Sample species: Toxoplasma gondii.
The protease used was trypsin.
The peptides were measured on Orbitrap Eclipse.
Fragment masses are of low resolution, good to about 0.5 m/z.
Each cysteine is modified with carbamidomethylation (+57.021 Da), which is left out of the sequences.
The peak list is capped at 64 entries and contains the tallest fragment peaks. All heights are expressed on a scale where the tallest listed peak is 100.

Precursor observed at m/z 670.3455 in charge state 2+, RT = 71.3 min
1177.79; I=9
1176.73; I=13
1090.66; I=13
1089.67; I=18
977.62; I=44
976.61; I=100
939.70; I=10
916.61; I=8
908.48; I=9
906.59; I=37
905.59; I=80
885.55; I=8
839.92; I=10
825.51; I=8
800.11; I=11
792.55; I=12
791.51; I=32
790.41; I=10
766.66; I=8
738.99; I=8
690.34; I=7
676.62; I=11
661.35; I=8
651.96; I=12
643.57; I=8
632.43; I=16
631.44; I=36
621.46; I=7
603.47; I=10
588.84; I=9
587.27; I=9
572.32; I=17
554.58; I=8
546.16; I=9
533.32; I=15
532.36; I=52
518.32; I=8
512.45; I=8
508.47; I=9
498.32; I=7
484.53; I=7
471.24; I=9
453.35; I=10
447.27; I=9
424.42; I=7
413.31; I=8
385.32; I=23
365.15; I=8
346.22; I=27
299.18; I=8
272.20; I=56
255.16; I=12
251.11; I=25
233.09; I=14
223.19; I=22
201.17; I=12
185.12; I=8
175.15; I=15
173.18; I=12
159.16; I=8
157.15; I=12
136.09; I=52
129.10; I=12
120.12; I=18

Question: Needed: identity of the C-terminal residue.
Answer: Arginine, written R.

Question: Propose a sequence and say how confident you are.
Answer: YSIANCVFLPR
Conf.: very strong
Alternative assignments: none close

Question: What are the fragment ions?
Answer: 175.15 is y1+, 272.20 is y2+, 385.32 is y3+, 532.36 is y4+, 631.44 is y5+, 791.51 is y6+, 905.59 is y7+, 453.35 is y7++, 976.61 is y8+, 1089.67 is y9+, 1176.73 is y10+, 588.84 is y10++, 251.11 is b2+, 157.15 is y1-H2O+, 255.16 is y2-NH3+, 233.09 is b2-H2O+, 346.22 is b3-H2O+, 790.41 is b7-H2O+, 223.19 is a2+, 661.35 is parent-H2O++, 120.12 is imm F, 533.32 is y4+ M+1, 632.43 is y5+ M+1, 792.55 is y6+ M+1, 906.59 is y7+ M+1, 977.62 is y8+ M+1, 1090.66 is y9+ M+1, 1177.79 is y10+ M+1

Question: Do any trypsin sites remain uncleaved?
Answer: No missed sites.